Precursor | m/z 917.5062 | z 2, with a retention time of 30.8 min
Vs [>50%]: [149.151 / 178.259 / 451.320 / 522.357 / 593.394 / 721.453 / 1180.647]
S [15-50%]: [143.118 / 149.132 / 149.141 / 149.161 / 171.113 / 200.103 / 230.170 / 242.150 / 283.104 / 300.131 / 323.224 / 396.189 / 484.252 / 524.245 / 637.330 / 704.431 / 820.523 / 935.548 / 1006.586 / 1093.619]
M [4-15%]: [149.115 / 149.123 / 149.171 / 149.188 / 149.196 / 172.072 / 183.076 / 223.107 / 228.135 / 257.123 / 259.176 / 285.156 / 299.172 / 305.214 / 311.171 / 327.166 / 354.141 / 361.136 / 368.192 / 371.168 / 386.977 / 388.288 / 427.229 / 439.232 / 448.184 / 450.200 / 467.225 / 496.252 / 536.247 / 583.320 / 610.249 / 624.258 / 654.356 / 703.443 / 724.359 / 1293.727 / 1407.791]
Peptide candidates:
  AVAQGNLSSADVQAAK[+304.2071] (prob. 98%)
Mods: a TMTpro tag on K16 | Chemical formula: C71[13C]7H133N21[15N]2O27 | Calculated monoisotopic mass: 1832.9917 Da | Error: +3.4 ppm | Matched intensity: 63% | Backbone bonds with an ion: 13 of 15 | Protein match: Cytochrome b-c1 complex subunit 2, mitochondrial (Uqcrc2, Q9DB77) | Protein's organism: Mus musculus
Fragment matches:
451.320 → y1
522.357 → y2
593.394 → y3
721.453 → y4
820.523 → y5
935.548 → y6
1006.586 → y7
1093.619 → y8
1180.647 → y9
1293.727 → y10
171.113 → b2
242.150 → b3
427.229 → b5
654.356 → b7
703.443 → y4-H2O
704.431 → y4-NH3
524.245 → b6-NH3
637.330 → b7-NH3
724.359 → b8-NH3
143.118 → a2
172.072 → int GN
200.103 → int AQ
228.135 → int NL
257.123 → int AQG
285.156 → int GNL
299.172 → int VAQ
300.131 → int QGN
361.136 → int SSAD
371.168 → int AQGN
305.214 → tag ion

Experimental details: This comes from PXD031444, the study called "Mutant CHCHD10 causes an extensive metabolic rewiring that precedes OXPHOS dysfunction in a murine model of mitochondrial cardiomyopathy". Biological source: Mus musculus. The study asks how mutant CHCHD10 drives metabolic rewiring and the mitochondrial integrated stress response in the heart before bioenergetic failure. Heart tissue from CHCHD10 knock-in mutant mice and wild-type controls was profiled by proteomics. Recorded for this sample: material: heart. Proteins were digested with trypsin. The mass spectrometer used was Orbitrap Fusion Lumos, with HCD as the fragmentation method.